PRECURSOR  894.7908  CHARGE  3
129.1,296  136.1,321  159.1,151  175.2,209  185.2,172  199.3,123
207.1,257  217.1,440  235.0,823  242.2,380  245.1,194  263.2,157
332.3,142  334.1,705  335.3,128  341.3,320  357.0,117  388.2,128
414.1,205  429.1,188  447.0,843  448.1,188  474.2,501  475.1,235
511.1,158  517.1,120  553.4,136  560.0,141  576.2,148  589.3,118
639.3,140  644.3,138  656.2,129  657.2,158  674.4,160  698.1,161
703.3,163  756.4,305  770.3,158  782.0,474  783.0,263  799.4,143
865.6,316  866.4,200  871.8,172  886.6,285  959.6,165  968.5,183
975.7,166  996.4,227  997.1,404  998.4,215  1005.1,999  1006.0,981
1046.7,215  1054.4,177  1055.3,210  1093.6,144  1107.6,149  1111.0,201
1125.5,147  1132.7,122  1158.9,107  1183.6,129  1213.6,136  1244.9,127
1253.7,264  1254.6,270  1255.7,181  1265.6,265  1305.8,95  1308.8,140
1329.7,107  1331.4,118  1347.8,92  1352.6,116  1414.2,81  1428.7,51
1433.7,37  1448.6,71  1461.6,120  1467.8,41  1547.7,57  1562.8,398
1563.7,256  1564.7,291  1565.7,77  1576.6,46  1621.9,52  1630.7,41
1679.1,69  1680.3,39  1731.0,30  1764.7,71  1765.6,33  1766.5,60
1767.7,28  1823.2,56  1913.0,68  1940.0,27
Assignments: 175.2 (y1); 474.2 (y4); 589.3 (y5); 865.6 (y7); 996.4 (y8); 1253.7 (y10); 1352.6 (y11); 1562.8 (y13); 782.0 (y13^2); 560.0 (y14^3); 1764.7 (y15); 1005.1 (y17^2); 1054.4 (y18^2); 235.0 (b2); 334.1 (b3); 447.0 (b4); 674.4 (b6); 1254.6 (b22^2); 1107.6 (y9-17); 1448.6 (y12-17); 217.1 (b2-18); 207.1 (a2); 136.1 (imm(Y)); 448.1 (b4+i); 866.4 (y7+i); 1563.7 (y13+i); 1765.6 (y15+i)
Putative peptide: AYVLQVPFSDPLVEQMYLDGNKR [0.99]
Mods: none
Calculated mass: 2681.3523 Da
Matched intensity: 43%
Measured neutral mass: 2681.351 Da

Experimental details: Organism of origin: Xenopus laevis. Sample conditions: material: egg extract; extract: biotinylated H3.3 N-terminal tail peptide pull-down, streptavidin beads. Proteolytic enzyme: trypsin. Instrument: Orbitrap Fusion (fragmentation by HCD). Fragment masses are of low resolution, good to about 0.5 m/z.